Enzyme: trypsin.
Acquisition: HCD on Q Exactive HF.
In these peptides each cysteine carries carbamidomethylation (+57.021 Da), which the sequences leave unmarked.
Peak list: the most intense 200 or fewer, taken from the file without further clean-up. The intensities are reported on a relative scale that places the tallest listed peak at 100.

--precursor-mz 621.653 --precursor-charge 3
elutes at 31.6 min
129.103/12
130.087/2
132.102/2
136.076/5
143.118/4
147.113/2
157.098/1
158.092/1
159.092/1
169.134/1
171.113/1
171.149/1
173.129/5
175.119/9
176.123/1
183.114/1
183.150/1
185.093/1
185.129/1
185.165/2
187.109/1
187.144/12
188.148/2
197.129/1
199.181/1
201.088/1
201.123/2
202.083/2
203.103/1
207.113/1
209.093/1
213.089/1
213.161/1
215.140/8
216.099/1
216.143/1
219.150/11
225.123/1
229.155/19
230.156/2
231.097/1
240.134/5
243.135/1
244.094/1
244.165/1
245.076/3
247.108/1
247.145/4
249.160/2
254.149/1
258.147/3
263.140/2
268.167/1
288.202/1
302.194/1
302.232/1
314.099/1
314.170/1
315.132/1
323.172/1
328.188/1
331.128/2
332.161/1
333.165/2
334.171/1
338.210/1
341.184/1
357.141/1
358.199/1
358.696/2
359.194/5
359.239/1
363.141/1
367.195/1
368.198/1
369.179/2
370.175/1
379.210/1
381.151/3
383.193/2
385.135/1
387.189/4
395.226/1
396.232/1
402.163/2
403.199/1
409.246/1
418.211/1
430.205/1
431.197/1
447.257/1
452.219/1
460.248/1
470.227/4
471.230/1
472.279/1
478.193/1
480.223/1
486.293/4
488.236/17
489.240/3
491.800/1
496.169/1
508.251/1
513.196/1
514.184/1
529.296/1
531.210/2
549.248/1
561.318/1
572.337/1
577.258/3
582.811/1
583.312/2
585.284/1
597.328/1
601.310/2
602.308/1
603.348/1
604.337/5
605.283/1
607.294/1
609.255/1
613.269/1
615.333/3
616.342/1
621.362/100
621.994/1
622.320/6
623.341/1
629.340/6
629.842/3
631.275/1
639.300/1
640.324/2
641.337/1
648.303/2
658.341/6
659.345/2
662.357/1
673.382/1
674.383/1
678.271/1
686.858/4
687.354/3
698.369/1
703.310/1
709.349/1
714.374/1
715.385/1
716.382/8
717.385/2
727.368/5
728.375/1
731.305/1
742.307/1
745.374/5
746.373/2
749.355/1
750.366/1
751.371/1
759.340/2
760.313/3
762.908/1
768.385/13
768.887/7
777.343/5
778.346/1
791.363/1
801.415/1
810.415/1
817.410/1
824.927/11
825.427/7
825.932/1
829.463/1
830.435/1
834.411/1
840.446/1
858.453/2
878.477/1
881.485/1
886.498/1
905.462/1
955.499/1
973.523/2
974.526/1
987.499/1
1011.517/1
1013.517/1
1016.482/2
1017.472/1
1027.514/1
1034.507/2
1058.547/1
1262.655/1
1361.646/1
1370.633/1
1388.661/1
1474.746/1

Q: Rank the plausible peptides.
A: VFSNEAELSGITEKEPL [0.99]

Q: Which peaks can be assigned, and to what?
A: y1 132.102; y2 229.155; y3 358.199; y4 486.293; y5 615.333; y6 716.382; y6²⁺ 358.696; y7 829.463; y8 886.498; y9 973.523; b2 247.145; b5 577.258; b6 648.303; b7 777.343; y5-H2O 597.328; y6-H2O 698.369; y9-H2O 955.499; b4-H2O 430.205; b4-NH3 431.197; b6-NH3 631.275; b7-H2O 759.340; b7-NH3 760.313; b10-H2O 1016.482; a2 219.150; int. LSG-H2O 240.134; int. LSG 258.147; int. AEL 314.170; int. NEA 315.132; int. SNE 331.128; int. TEK-H2O 341.184; int. TEK 359.194; int. EKE-H2O 369.179; int. EKE 387.189; int. SNEA 402.163; int. ITEK 472.279; int. FSNE 478.193; int. TEKE 488.236; y2 M+1 230.156; int. TEKE M+1 489.240; y5 M+1 616.342; y6 M+1 717.385; b7 M+1 778.346; y9 M+1 974.526

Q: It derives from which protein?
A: Serpin family A member 1 (SERPINA1, A0A452RLL8, Ursus americanus), residues 338 to 354; number of other genes with the same peptide: 2.

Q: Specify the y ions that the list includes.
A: y1, y2, y3, y4, y5, y6, y7, y8 and y9.

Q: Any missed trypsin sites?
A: The peptide has 1, after K14.

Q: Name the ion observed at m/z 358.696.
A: m/z 358.696 is due to y6²⁺, that is, the last 6 residues (TEKEPL), charge 2+.